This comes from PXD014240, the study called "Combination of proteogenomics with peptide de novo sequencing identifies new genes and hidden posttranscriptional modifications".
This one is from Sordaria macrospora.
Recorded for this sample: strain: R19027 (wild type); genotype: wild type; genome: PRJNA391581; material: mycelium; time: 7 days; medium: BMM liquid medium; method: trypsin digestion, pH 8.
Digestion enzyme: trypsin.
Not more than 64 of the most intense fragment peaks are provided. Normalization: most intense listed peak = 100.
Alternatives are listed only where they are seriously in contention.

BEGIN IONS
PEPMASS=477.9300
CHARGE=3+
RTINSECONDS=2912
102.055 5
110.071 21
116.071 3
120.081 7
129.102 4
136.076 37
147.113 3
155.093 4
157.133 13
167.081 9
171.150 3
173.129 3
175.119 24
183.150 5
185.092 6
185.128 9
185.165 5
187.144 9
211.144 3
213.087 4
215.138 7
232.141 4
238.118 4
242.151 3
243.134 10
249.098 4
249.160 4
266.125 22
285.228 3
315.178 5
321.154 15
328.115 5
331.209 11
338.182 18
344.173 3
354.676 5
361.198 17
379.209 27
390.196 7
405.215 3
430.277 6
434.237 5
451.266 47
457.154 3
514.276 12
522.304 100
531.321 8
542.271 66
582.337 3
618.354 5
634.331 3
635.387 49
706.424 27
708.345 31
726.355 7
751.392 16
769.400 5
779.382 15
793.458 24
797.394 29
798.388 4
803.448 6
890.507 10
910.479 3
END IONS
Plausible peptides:
- HQLYPSALALYR 99%
Modified residues: none | Chemical formula: C67H102N18O17 | Bonds covered: 10 of 11 | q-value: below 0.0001
Identified fragments: H immonium (110.071), Y immonium (136.076), AL-CO internal (157.133), PS-H2O internal (167.081), y1 (175.119), PS internal (185.092), AL internal (185.128), QL internal (242.151), b2-NH3 (249.098), b2 (266.125), y2-NH3 (321.154), y2 (338.182), b6-H2O^2+ (354.676), b3-H2O (361.198), b3 (379.209), b7-H2O^2+ (390.196), QLY internal (405.215), y3-NH3 (434.237), y3 (451.266), a4 (514.276), y4 (522.304), b4 (542.271), y5 (635.387), y6 (706.424), b6-H2O (708.345), b6 (726.355), a7 (769.400), b7-H2O (779.382), y7 (793.458), b7 (797.394), y8 (890.507), b8 (910.479)
Likely also present: LELPDDESTVVGR, 3+, precursor 477.24. Ions: y2 (232.141), b2 (243.134), y3 (331.209), y4 (430.277), y5 (531.321), y6 (618.354)